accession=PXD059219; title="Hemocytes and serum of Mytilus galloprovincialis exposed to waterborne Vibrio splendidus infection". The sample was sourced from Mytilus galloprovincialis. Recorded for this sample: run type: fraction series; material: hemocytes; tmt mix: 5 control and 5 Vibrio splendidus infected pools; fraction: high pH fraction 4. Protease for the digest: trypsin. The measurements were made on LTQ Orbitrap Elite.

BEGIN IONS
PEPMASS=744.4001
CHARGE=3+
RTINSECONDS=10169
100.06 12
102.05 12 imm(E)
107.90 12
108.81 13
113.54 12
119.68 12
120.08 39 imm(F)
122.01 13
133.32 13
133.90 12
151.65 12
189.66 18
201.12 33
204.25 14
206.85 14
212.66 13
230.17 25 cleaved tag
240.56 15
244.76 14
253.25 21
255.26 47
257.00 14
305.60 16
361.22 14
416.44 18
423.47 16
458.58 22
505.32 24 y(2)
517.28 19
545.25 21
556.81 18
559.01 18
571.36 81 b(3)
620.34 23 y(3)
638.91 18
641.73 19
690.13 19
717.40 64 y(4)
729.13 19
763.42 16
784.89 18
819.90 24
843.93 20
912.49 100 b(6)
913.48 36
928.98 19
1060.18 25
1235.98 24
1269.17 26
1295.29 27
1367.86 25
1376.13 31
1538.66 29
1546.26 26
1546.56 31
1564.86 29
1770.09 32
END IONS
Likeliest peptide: [+229.1629]-LLDPEDINVEFPDEK[+229.1629]
Probability correct: 0.90
Also possible: nothing close
PTMs: a TMT 6/10/11-plex tag on the N-terminus and a TMT 6/10/11-plex tag on K15; Formula: C95[13C]8H161N19[15N]2O33; Monoisotopic mass: 2230.1775 Da; Precursor error: +0.4 ppm; Matched intensity: 27%; Bonds covered: 5 of 14; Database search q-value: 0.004; Order not fixed by the main ion series: L1-D3, P4-D6, I7-F11, E14-K15